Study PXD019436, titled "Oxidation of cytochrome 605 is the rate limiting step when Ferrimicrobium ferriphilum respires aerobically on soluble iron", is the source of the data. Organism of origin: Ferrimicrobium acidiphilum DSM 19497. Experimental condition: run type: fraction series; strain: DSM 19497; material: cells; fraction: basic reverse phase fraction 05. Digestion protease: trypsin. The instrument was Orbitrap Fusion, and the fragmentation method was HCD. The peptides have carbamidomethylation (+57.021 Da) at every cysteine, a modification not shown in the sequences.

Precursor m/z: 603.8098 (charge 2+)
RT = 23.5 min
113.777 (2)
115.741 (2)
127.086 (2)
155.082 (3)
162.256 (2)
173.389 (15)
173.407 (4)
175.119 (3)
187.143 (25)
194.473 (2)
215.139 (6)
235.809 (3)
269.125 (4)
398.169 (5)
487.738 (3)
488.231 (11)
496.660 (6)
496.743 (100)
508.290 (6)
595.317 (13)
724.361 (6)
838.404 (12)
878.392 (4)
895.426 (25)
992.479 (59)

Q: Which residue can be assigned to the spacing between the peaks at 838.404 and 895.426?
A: The peaks are 57.022 apart, matching glycine (G) with residue mass 57.021.

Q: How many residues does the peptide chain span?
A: 11 residues long.

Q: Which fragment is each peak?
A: 175.119 is y(1)+ +R, 508.290 is y(4)+ +AVY, 595.317 is y(5)+ +S, 724.361 is y(6)+ +E, 838.404 is y(7)+ +N, 895.426 is y(8)+ +G, 992.479 is y(9)+ +P, 496.743 is y(9)++, 215.139 is b(2)+ +TI, 878.392 is y(8)-NH3+, 487.738 is y(9)-H2O++, 488.231 is y(9)-NH3++, 187.143 is a(2)+, 127.086 is int(PG-CO), 155.082 is int(PG), 269.125 is int(PGN), 398.169 is int(PGNE)

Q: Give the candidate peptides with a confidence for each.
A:
1) TIPGNESAVYR: 99%

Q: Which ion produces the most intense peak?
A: Peak m/z 496.743 -> y(9)++: the last 9 residues (PGNESAVYR), charge 2+.

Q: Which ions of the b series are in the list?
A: b2.